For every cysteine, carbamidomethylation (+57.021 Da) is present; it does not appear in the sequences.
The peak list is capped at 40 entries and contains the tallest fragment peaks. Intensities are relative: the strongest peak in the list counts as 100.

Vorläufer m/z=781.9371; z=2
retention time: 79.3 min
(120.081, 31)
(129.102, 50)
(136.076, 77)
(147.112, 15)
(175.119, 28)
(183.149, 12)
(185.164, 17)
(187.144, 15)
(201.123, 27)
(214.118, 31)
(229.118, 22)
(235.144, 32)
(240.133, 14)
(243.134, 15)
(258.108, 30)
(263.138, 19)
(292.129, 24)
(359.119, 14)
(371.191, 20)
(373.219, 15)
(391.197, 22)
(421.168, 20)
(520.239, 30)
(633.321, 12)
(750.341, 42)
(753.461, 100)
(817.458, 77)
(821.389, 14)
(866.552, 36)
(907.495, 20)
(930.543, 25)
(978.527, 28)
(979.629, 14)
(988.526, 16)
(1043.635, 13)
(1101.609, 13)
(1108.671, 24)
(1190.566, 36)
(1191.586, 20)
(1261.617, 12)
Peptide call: VYQEIIPVSM(ox)LVR
Estimated probability: 99%
Precursor mass error: +3.7 ppm
Intensity explained: 47%
Bonds covered: 6 of 12
Species: Phaeocystis antarctica
Order not fixed by the main ion series: V1-Y2, P7-V12
Explained peaks: y1 +R (175.119), y7 (817.458), y8 +I (930.543), y9 +I (1043.635), b2 +VY (263.138), b3 +Q (391.197), b4 +E (520.239), b5 +I (633.321), y7-CH4SO (753.461), y9-CH4SO (979.629), y10-CH4SO (1108.671), a2 (235.144), QEI internal (371.191), YQE internal (421.168), imm(Y) (136.076)

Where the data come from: The sample under study is from Phaeocystis antarctica. Protease for the digest: trypsin. The peptides were measured on Q Exactive.